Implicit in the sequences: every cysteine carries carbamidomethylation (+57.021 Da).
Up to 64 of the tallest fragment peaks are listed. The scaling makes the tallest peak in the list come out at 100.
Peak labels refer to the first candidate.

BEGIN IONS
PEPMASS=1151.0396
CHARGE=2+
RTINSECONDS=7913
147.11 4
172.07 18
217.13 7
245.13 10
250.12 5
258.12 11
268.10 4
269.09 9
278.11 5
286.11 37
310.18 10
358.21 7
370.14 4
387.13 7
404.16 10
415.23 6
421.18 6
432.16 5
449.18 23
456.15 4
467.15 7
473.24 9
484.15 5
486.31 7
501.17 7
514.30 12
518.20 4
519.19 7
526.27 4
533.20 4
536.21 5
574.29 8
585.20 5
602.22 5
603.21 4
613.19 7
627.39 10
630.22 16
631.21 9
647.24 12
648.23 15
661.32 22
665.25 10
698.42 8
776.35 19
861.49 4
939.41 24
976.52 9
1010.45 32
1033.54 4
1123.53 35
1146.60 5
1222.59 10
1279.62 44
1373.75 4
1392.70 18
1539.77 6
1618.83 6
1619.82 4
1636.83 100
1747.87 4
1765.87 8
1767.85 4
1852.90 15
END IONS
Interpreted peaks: 147.11 = y1, 172.07 = b2, 217.13 = internal PF-28, 245.13 = internal PF, 250.12 = internal NY-28, 258.12 = a3, 268.10 = b3-18, 269.09 = b3-17, 278.11 = internal NY, 286.11 = b3, 310.18 = y2, 358.21 = internal PFL, 415.23 = internal PFLG, 421.18 = a4, 432.16 = b4-17, 449.18 = b4, 473.24 = y3, 514.30 = internal PFLGV, 518.20 = b5-18, 519.19 = b5-17, 536.21 = b5, 574.29 = y4, 627.39 = internal PFLGVL, 647.24 = b6-18, 648.23 = b6-17, 661.32 = y5, 665.25 = b6, 776.35 = y6, 939.41 = y7, 1010.45 = y8, 1123.53 = y9, 1222.59 = y10, 1279.62 = y11, 1392.70 = y12, 1539.77 = y13, 1636.83 = y14, 1747.87 = y15-18, 1765.87 = y15, 1852.90 = y16
Putative IDs:
- NGNYSEPFLGVLAYDSTYYK [confident, 99%]
Modified residues: none
Chemical formula: C107H149N23O34
Error: +0.4 ppm
Cleavages seen: 18 of 19
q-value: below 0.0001
Protein's organism: Bdellovibrio bacteriovorus
Precursor neutral mass: 2300.065 Da

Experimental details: Recorded for this sample: organism: Bdellovibrio bacteriovorus; material: cells; extract: whole cell extract; method: Q Exactive, HCD, 120 min gradient. Protease: trypsin. Acquired with HCD fragmentation.